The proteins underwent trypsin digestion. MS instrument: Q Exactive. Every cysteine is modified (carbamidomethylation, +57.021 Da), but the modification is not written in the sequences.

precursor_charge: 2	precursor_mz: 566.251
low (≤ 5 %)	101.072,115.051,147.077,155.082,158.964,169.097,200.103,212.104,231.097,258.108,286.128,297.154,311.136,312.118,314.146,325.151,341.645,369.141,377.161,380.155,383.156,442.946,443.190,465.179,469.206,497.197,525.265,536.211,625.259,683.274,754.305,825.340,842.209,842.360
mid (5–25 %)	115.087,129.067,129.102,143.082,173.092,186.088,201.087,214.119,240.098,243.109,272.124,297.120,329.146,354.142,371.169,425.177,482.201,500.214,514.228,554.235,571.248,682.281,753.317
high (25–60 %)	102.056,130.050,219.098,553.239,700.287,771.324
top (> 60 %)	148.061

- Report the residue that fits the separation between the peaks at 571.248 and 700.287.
  Observed 129.039, residue mass 129.043, matched to glutamate (E).

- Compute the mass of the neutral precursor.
  First m/z − 1.00728, then × 2: 1130.487 Da.

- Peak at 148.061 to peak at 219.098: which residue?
  Observed 71.037, residue mass 71.037, matched to alanine (A).

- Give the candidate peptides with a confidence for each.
  EQGGQAEAAAAE [almost certain]

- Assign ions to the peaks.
  101.072 -> Imm-Q; 102.056 -> a1; 115.051 -> int GG; 115.087 -> int AA-28; 130.050 -> y1-18; 143.082 -> int AA; 148.061 -> y1; 186.088 -> int QG; 200.103 -> int QA; 201.087 -> y2-18; 214.119 -> int AAA; 219.098 -> y2; 240.098 -> b2-18; 243.109 -> int QGG; 258.108 -> b2; 272.124 -> y3-18; 297.120 -> b3-18; 311.136 -> int QAE-18; 314.146 -> int GGQA; 329.146 -> int QAE; 354.142 -> b4-18; 371.169 -> int QGGQ; 482.201 -> b5-18; 500.214 -> b5; 553.239 -> b6-18; 571.248 -> b6; 682.281 -> b7-18; 683.274 -> b7-17; 700.287 -> b7; 753.317 -> b8-18; 754.305 -> b8-17; 771.324 -> b8; 825.340 -> b9-17; 842.360 -> b9

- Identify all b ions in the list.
  b2, b5, b6, b7, b8 and b9.

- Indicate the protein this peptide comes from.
  Flagellar filament outer layer protein (flaA, A0A0B7GZY3, Treponema phagedenis), residues 349 to 360.